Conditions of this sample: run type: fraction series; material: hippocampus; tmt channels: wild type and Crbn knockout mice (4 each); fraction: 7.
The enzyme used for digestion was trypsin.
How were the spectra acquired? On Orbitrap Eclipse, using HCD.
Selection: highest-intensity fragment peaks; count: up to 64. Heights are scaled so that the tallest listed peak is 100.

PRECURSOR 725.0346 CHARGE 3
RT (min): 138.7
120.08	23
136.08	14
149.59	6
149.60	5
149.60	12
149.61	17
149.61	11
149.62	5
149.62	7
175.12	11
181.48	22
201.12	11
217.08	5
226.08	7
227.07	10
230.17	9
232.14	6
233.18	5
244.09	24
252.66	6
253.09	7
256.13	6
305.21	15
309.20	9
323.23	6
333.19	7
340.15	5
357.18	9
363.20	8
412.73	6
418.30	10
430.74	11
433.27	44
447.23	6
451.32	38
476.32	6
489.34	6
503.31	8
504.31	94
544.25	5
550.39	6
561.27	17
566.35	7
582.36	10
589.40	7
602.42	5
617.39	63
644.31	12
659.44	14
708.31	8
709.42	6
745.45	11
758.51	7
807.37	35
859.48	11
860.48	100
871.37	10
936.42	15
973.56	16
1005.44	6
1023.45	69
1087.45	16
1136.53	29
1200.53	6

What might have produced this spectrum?
(tmtpro)-QALQDLLSEYM(ox)NNTGR (confidence 99%)

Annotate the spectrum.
{"136.08": "imm(Y)", "175.12": "y1", "201.12": "int(LS)", "217.08": "int(SE)", "232.14": "y2", "244.09": "int(QD)", "305.21": "intact tag", "333.19": "y3", "357.18": "int(LQD)", "433.27": "b1", "447.23": "y4", "476.32": "a2", "504.31": "b2", "544.25": "y5-NH3", "561.27": "y5", "589.40": "a3", "617.39": "b3", "644.31": "y6-CH4SO", "708.31": "y6", "745.45": "b4", "807.37": "y7-CH4SO", "860.48": "b5", "871.37": "y7", "936.42": "y8-CH4SO", "973.56": "b6", "1023.45": "y9-CH4SO", "1087.45": "y9", "1136.53": "y10-CH4SO", "1200.53": "y10"}

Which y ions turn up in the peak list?
y1, y2, y3, y4, y5, y6, y7, y9 and y10.

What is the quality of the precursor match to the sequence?
We calculate m/z 725.0341, so the error is +0.6 ppm.